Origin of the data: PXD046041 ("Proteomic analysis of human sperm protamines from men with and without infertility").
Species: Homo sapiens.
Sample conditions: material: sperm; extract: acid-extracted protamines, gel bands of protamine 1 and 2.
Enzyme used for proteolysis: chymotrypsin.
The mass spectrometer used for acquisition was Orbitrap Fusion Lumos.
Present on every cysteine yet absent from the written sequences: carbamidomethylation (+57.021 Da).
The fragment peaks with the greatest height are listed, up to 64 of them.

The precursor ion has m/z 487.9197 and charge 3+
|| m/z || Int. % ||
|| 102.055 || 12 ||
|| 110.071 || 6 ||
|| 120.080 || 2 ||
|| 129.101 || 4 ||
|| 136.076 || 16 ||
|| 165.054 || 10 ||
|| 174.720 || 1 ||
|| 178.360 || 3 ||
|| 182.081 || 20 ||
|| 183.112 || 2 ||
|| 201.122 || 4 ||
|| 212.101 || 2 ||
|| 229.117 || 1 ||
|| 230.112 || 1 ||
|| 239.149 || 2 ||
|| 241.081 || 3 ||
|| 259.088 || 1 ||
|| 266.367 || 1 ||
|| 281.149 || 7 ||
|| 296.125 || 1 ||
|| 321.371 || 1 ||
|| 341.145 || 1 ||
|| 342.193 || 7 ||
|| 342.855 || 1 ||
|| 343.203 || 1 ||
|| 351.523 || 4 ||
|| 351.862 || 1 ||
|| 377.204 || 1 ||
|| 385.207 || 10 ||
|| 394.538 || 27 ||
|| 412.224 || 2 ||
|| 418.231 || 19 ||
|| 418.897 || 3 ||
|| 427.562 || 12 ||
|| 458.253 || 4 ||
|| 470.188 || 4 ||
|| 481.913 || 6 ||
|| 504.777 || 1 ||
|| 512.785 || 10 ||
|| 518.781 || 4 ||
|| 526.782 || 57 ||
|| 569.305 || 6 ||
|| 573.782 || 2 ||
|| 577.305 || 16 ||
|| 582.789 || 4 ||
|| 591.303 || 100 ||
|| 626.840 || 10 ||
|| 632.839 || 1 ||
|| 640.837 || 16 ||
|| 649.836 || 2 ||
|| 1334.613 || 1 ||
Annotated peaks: 102.055 = imm E; 110.071 = imm H; 120.080 = b2-NH3²⁺; 136.076 = imm Y; 182.081 = y1; 183.112 = SL-H2O internal; 201.122 = SL internal; 229.117 = EV internal; 239.149 = b2-NH3; 281.149 = y2; 458.253 = b8²⁺; 481.913 = parent-H2O³⁺; 526.782 = b9²⁺; 582.789 = b10-NH3²⁺; 591.303 = b10²⁺; 640.837 = b11²⁺
Peptide candidates:
1) VRSLSERSHEVY (probable, 90%)
Modified residues: none; Molecular formula: C62H100N20O21; Error: +0.1 ppm; Bonds covered: 4 of 11; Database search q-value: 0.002; Protein match: Protamine-2 (PRM2, P04554); Taxon: Homo sapiens; Observed mass: 1460.737 Da; Specificity: one end was not made by the enzyme; Order not shown by the fragments: V1-S8